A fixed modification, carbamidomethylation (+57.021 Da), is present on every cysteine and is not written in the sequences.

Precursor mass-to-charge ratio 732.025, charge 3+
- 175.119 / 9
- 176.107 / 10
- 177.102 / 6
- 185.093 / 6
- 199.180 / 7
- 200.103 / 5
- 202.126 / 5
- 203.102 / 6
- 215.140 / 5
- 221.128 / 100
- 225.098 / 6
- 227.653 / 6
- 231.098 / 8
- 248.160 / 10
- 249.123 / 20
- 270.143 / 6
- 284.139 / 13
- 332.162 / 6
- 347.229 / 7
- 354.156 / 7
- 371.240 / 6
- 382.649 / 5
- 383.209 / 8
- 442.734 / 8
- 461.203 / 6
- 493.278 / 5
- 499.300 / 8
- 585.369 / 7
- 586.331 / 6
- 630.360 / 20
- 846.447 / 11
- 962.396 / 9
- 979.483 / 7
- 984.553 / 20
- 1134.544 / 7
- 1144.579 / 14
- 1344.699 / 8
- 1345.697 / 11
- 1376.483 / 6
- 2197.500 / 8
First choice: TFTESFHSLCPEKPWVTK, 90%
Modifications: only the fixed ones
Bonds covered: 7 of 17
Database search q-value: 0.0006
Protein's organism: Dicentrarchus labrax
Precursor neutral mass: 2193.053 Da
Peak labels: 203.102 is int TE-28; 221.128 is a2; 225.098 is int HS; 231.098 is int TE; 248.160 is y2; 249.123 is b2; 284.139 is int PW; 332.162 is b3-18; 347.229 is y3; 383.209 is int PWV; 461.203 is b4-18; 630.360 is y5; 984.553 is y8; 1144.579 is y9; 1344.699 is y11; 1345.697 is y11 M+1

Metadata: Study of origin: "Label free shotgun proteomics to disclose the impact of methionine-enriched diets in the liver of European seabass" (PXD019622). The sample was taken from Dicentrarchus labrax. The sample: material: liver; time: 85 days of feeding. Digestion enzyme: trypsin. Acquired on Q Exactive.